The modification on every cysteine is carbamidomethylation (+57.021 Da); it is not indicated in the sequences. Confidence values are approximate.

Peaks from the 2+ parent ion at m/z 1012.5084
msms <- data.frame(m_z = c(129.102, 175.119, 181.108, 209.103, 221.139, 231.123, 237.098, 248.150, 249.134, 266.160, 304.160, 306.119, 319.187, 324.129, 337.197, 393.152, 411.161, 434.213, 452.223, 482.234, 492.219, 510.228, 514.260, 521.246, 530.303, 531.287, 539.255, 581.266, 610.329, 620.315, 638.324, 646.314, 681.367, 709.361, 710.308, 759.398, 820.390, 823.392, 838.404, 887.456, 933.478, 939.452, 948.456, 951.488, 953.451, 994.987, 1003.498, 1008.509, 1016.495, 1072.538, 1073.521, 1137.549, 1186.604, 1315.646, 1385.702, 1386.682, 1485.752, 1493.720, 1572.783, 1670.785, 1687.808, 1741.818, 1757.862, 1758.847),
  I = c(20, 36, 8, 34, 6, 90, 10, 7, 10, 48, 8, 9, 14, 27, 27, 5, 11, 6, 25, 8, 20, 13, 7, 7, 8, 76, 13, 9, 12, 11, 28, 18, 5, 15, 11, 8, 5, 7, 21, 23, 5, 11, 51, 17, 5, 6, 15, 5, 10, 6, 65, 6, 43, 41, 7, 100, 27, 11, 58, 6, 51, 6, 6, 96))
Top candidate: KHADSVAELGEQIDNLQ(deam)R
Reliability: 98%
Formula: C84H138N26O32; Monoisotopic mass: 2022.9970 Da; Mass error: +2.6 ppm; Backbone bonds with an ion: 16 of 17; Observed mass: 2023.002 Da; Stretches of unproven order: N15-L16
Explained peaks: y1 = 175.119, y2 = 304.160, y4 = 531.287, y5 = 646.314, y6 = 759.398, y7 = 887.456, y8 = 1016.495, y9 = 1073.521, y10 = 1186.604, y11 = 1315.646, y12 = 1386.682, y13 = 1485.752, y14 = 1572.783, y15 = 1687.808, y16 = 1758.847, y17++ = 948.456, b2 = 266.160, b3 = 337.197, b4 = 452.223, b5 = 539.255, b6 = 638.324, b7 = 709.361, b8 = 838.404, b9 = 951.488, b10 = 1008.509, b11 = 1137.549, b14 = 1493.720, y4-NH3 = 514.260, y15-NH3 = 1670.785, y16-NH3 = 1741.818, y17-H2O++ = 939.452, b2-H2O = 248.150, b2-NH3 = 249.134, b3-H2O = 319.187, b4-H2O = 434.213, b5-H2O = 521.246, b6-H2O = 620.315, b8-H2O = 820.390, b9-H2O = 933.478, a6 = 610.329, a7 = 681.367, prec-H2O++ = 1003.498, int HA-CO = 181.108, int HA = 209.103, int HAD = 324.129, int HADS = 411.161

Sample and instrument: Origin (species): Homo sapiens. Proteins were subjected to digestion with trypsin. Fragmentation used: HCD.